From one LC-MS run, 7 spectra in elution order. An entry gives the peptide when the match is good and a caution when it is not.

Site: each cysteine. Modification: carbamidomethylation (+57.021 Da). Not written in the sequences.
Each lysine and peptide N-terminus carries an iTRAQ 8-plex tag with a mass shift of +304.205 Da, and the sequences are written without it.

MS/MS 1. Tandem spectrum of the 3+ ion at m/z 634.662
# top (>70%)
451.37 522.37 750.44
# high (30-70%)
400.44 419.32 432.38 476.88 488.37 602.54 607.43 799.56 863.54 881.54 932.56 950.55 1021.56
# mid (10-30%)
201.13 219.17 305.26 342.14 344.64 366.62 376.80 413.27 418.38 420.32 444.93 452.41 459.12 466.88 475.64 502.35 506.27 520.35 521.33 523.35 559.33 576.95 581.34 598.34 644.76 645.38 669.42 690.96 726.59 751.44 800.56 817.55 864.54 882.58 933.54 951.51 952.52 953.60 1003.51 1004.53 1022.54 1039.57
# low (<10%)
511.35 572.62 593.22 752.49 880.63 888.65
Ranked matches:
1) NSEDLSAET[Dehydrated]M[Oxidation]AK (fairly confident)
Order taken from the database: E3-D4
Peak identities: y4++ = 376.80; b1+ = 419.32; b1+ isotope = 420.32; y1+ = 451.37; y1+ isotope = 452.41; b6-H2O++ = 466.88; y6++ = 476.88; b2-H2O+ = 488.37; b7-H2O++ = 502.35; b2+ = 506.27; b7++ or y7-H2O++ = 511.35; y7++ = 520.35; y2+ = 522.37; y2+ isotope = 523.35; y8++ = 576.95; a3+ = 607.43; y3+ = 669.42; b10++ = 690.96; b11++ = 726.59; b4+ = 750.44; b4+ isotope = 751.44; y4+ = 752.49; b5+ = 863.54; y5+ = 881.54; y5+ isotope = 882.58; b6-H2O+ = 932.56; b6-H2O+ isotope = 933.54; b6+ = 950.55; b6+ isotope = 951.51; y6+ = 952.52; y6+ isotope = 953.60; b7-H2O+ = 1003.51; b7-H2O+ isotope = 1004.53; b7+ = 1021.56; b7+ isotope = 1022.54; y7+ = 1039.57

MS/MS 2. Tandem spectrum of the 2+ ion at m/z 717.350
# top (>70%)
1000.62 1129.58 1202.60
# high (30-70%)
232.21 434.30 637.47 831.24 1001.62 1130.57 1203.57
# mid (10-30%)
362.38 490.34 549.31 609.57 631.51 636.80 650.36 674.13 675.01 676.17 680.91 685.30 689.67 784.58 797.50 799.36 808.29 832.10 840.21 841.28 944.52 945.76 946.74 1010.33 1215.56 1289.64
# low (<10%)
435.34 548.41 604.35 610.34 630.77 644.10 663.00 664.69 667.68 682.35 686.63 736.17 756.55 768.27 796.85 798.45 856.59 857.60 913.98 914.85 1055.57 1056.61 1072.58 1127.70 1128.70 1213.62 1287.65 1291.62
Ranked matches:
1) GQFFTDSN[Deamidated]GR (confident)
Order taken from the database: S7-N8, G9-R10
Peak identities: y2+ = 232.21; b1+ = 362.38; y4+ = 434.30; y4+ isotope = 435.34; b2+ = 490.34; y5+ = 549.31; a3+ = 609.57; b3+ = 637.47; y6+ = 650.36; a4+ = 756.55; b4+ = 784.58; y7+ = 797.50; y7+ isotope = 798.45; y8+ = 944.52; b6+ = 1000.62; b6+ isotope = 1001.62; y9-NH3+ = 1055.57; y9+ = 1072.58; b8+ = 1202.60; b8+ isotope = 1203.57

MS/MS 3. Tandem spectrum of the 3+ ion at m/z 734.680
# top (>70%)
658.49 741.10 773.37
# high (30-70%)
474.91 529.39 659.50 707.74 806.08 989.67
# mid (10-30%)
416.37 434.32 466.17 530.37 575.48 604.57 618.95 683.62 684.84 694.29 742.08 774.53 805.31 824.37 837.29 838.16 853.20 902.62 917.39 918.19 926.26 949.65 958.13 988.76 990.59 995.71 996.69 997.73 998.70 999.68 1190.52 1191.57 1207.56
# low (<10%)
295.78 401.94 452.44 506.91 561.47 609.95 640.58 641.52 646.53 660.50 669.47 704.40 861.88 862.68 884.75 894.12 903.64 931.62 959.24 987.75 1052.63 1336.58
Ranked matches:
1) ERM[Oxidation]EEW[Dioxidation]SEDELQLR (fairly confident)
Order taken from the database: M3-E4, L13-R14
Peak identities: b2++ = 295.78; y3+ = 416.37; b1+ = 434.32; y4+ = 529.39; y4+ isotope = 530.37; y9++ = 604.57; y5+ = 658.49; y5+ isotope = 659.50; y6+ = 773.37; y6+ isotope = 774.53; b10++ = 837.29; b11++ = 894.12; y7+ = 902.62; y7+ isotope = 903.64; b12++ = 958.13; y8+ = 989.67; y8+ isotope = 990.59; b5+ = 995.71; y9+ = 1207.56; y10+ = 1336.58

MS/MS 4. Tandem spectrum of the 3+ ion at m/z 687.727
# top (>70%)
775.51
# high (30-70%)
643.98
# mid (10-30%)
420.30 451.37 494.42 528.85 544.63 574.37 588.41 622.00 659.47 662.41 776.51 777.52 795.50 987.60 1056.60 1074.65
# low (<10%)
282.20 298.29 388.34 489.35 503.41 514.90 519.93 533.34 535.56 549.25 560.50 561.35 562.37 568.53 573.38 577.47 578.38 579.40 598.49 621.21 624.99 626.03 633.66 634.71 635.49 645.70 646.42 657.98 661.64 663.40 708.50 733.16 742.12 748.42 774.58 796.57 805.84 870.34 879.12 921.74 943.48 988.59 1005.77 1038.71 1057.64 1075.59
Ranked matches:
1) DEILPTT[Dehydrated]PISEQK (tentative)
2) DEILPT[Dehydrated]TPISEQK (doubtful)
The doubt is over which residue is modified.
Peak identities for the first candidate: b1+ = 420.30; y1+ = 451.37; y6-H2O++ = 494.42; y6++ = 503.41; b7++ = 528.85; b2+ = 549.25; y2-NH3+ = 562.37; b8++ = 577.47; y2+ = 579.40; b9-H2O++ = 624.99; y9++ = 643.98; b3+ = 662.41; b3+ isotope = 663.40; y3+ = 708.50; b11++ = 742.12; b4+ = 775.51; b4+ isotope = 776.51; y4+ = 795.50; y4+ isotope = 796.57; y6-H2O+ = 987.60; y6+ = 1005.77; b7+ = 1056.60; b7+ isotope = 1057.64

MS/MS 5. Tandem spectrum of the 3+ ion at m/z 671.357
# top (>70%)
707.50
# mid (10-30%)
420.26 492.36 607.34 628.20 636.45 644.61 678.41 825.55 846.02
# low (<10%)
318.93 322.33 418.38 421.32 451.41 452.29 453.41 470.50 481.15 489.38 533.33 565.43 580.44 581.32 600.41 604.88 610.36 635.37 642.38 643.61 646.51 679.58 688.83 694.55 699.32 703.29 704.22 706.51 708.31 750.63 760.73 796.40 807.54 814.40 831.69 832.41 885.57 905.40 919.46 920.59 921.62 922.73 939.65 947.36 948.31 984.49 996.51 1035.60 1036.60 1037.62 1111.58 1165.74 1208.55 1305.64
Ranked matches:
1) FLAAPPN[Deamidated]GNFADAVFR (confident)
Order taken from the database: A13-V14, F15-R16
Peak identities: y2+ = 322.33; b1+ = 452.29; y8++ = 470.50; y4+ = 492.36; b2+ = 565.43; y11++ = 604.88; y5+ = 607.34; b3+ = 636.45; y12-H2O++ = 644.61; y6+ = 678.41; y6+ isotope = 679.58; y13++ = 688.83; b4+ = 707.50; b4+ isotope = 708.31; y7-H2O+ = 807.54; y7+ = 825.55; b14++ = 846.02; y8+ = 939.65; y9+ = 996.51; y10+ = 1111.58; y11+ = 1208.55; y12+ = 1305.64

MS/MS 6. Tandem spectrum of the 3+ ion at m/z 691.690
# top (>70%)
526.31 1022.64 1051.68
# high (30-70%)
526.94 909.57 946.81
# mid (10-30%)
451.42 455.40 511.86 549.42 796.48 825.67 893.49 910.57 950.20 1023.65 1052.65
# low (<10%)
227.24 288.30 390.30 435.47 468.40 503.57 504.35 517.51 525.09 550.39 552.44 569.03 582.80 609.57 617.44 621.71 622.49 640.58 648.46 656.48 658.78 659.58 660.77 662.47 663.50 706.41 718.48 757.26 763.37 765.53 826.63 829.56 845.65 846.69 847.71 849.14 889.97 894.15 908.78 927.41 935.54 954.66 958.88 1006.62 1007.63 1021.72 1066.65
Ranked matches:
1) SCDELIPEYLNFIR (confident)
Cleavage: one end was not made by the enzyme
Order taken from the database: S1-C2, D3-E4
Peak identities: y2+ = 288.30; y3+ = 435.47; b5++ = 455.40; b6++ = 511.86; y8++ = 526.31; y4+ = 549.42; y4+ isotope = 550.39; b2+ = 552.44; y5+ = 662.47; b9++ = 706.41; b4+ = 796.48; y6+ = 825.67; y6+ isotope = 826.63; b12++ = 893.49; b5+ = 909.57; b5+ isotope = 910.57; b13++ = 950.20; y7+ = 954.66; b6+ = 1022.64; b6+ isotope = 1023.65; y8+ = 1051.68; y8+ isotope = 1052.65

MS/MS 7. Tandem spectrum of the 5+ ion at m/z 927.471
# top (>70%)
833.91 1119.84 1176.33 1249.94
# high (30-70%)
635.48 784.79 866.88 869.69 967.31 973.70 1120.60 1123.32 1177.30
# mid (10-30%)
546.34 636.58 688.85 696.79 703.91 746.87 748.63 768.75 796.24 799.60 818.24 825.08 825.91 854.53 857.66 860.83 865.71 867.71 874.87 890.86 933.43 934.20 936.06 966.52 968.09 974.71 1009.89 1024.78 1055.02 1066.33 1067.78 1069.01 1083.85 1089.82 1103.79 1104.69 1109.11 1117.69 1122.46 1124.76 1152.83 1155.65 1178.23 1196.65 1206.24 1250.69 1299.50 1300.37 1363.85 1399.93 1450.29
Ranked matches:
1) ATPPQIVNGDH[Oxidation]YCGDYELFVEAVEQNTLQEFLKLA (doubtful)
2) ATP[Oxidation]PQIVNGDHYCGDYELFVEAVEQNTLQEFLKLA (doubtful)
3) ATPP[Oxidation]QIVNGDHYCGDYELFVEAVEQNTLQEFLKLA (doubtful)
The doubt is over which residue is modified.
Peak identities for the first candidate: y3+ = 635.48; y3+ isotope = 636.58; y4+ = 748.63; b5+ = 799.60; y12++ = 869.69; b15++ = 973.70; y6+ = 1024.78; b16++ = 1055.02; b17++ = 1119.84; y7+ = 1152.83; b18++ = 1176.33; b19++ = 1249.94; b20++ = 1299.50; b21++ = 1363.85

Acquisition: Species of origin: Rattus rattus. Sample details: material: INS-1E insulinoma cells; strain: INS-1E. Digest: trypsin. Precursors were fragmented using CID; instrument: LTQ Orbitrap Velos. Fragment m/z values are accurate only to about 0.5.